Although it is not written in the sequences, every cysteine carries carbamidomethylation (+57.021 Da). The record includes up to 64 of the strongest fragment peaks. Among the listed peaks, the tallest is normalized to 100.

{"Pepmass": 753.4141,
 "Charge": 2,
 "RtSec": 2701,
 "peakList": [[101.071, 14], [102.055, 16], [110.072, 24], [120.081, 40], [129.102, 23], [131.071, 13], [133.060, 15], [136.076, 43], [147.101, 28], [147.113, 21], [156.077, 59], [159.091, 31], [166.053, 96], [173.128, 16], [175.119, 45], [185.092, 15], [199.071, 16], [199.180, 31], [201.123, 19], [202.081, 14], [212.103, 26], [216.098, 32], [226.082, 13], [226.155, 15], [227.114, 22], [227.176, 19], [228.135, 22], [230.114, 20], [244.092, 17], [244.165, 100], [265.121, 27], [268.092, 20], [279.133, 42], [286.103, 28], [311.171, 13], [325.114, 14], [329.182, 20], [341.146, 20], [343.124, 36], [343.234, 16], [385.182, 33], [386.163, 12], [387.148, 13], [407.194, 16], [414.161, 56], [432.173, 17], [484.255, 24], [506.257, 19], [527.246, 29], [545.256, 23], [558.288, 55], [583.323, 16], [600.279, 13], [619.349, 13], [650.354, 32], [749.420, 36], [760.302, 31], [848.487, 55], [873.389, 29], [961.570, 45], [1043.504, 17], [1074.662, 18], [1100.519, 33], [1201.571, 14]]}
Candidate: ESSGALIVVGSYVPK - 99%
Mods: none
Mass error: -0.0 ppm
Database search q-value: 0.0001
Annotation: 147.113: y1, 244.165: y2, 343.234: y3, 650.354: y6, 749.420: y7, 848.487: y8, 961.570: y9, 1074.662: y10, 432.173: b5, 545.256: b6, 129.102: y1-H2O, 226.155: y2-H2O, 199.071: b2-H2O, 286.103: b3-H2O, 343.124: b4-H2O, 414.161: b5-H2O, 527.246: b6-H2O, 102.055: a1, 216.098: int SGA, 329.182: int SGAL, 407.194: int VGSY, 136.076: immonium Y

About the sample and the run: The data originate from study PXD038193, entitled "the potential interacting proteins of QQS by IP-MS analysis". The sample comes from Arabidopsis thaliana. Sample conditions: material: anthers; time: flower stage 12-15; genotype: QQS overexpression (35S:QQS-GFP); extract: anti-GFP immunoprecipitation. Proteins were proteolysed with trypsin. Fragmentation was carried out by HCD, with LTQ as the instrument.